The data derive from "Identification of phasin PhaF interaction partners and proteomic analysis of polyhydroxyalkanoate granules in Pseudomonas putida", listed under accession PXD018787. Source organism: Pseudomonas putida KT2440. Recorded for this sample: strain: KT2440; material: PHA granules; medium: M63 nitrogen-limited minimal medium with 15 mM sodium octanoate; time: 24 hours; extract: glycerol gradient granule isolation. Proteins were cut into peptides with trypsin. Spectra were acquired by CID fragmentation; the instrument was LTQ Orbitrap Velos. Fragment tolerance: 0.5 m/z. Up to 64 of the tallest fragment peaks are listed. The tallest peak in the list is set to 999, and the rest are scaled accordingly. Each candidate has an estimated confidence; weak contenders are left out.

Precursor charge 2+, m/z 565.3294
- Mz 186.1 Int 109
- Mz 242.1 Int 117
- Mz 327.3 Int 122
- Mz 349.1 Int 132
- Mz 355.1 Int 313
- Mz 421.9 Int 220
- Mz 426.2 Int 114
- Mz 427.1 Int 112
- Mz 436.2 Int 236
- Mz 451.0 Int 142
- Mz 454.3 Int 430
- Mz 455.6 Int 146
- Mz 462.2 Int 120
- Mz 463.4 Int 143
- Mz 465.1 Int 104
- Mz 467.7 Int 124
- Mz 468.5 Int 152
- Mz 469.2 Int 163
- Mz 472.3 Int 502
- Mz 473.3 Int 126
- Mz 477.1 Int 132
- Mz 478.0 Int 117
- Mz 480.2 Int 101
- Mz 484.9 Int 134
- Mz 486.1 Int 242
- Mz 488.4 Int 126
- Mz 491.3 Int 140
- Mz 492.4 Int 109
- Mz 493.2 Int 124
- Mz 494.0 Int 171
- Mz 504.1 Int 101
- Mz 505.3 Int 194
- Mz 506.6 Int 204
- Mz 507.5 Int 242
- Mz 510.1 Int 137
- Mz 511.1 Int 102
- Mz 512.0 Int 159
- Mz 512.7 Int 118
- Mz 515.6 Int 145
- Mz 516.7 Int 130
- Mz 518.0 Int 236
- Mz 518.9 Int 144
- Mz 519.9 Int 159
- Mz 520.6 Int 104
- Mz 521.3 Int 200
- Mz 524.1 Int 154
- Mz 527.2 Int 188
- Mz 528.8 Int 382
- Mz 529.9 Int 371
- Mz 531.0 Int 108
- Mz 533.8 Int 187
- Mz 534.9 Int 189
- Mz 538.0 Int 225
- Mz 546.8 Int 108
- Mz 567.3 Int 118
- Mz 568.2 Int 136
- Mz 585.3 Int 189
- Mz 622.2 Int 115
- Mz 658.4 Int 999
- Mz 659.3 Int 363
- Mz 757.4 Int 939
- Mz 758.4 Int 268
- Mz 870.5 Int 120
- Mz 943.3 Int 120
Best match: TGTIVIGQNVK
Certainty: 99%
Mods: none | Calculated monoisotopic mass: 1128.6503 Da | Backbone bonds with an ion: 5 of 10 | Source protein: Flagellar P-ring protein (flgI, Q88ES0) | Organism: Pseudomonas putida | Observed mass: 1128.644 Da | Order taken from the database: T1-T3, Q8-K11
Marked peaks:
- Mz 186.1 Int 109 n/a
- Mz 242.1 Int 117 b3-H2O
- Mz 327.3 Int 122 n/a
- Mz 349.1 Int 132 n/a
- Mz 355.1 Int 313 b4-H2O
- Mz 421.9 Int 220 n/a
- Mz 426.2 Int 114 n/a
- Mz 427.1 Int 112 n/a
- Mz 436.2 Int 236 n/a
- Mz 451.0 Int 142 n/a
- Mz 454.3 Int 430 b5-H2O
- Mz 455.6 Int 146 n/a
- Mz 462.2 Int 120 n/a
- Mz 463.4 Int 143 n/a
- Mz 465.1 Int 104 n/a
- Mz 467.7 Int 124 n/a
- Mz 468.5 Int 152 n/a
- Mz 469.2 Int 163 n/a
- Mz 472.3 Int 502 b5
- Mz 473.3 Int 126 b5 isotope
- Mz 477.1 Int 132 n/a
- Mz 478.0 Int 117 n/a
- Mz 480.2 Int 101 n/a
- Mz 484.9 Int 134 n/a
- Mz 486.1 Int 242 n/a
- Mz 488.4 Int 126 y4
- Mz 491.3 Int 140 n/a
- Mz 492.4 Int 109 n/a
- Mz 493.2 Int 124 n/a
- Mz 494.0 Int 171 n/a
- Mz 504.1 Int 101 n/a
- Mz 505.3 Int 194 n/a
- Mz 506.6 Int 204 n/a
- Mz 507.5 Int 242 n/a
- Mz 510.1 Int 137 n/a
- Mz 511.1 Int 102 n/a
- Mz 512.0 Int 159 n/a
- Mz 512.7 Int 118 n/a
- Mz 515.6 Int 145 n/a
- Mz 516.7 Int 130 n/a
- Mz 518.0 Int 236 n/a
- Mz 518.9 Int 144 n/a
- Mz 519.9 Int 159 n/a
- Mz 520.6 Int 104 n/a
- Mz 521.3 Int 200 n/a
- Mz 524.1 Int 154 n/a
- Mz 527.2 Int 188 n/a
- Mz 528.8 Int 382 n/a
- Mz 529.9 Int 371 n/a
- Mz 531.0 Int 108 n/a
- Mz 533.8 Int 187 n/a
- Mz 534.9 Int 189 n/a
- Mz 538.0 Int 225 n/a
- Mz 546.8 Int 108 n/a
- Mz 567.3 Int 118 b6-H2O
- Mz 568.2 Int 136 n/a
- Mz 585.3 Int 189 b6
- Mz 622.2 Int 115 n/a
- Mz 658.4 Int 999 y6
- Mz 659.3 Int 363 y6 isotope
- Mz 757.4 Int 939 y7
- Mz 758.4 Int 268 y7 isotope
- Mz 870.5 Int 120 y8
- Mz 943.3 Int 120 n/a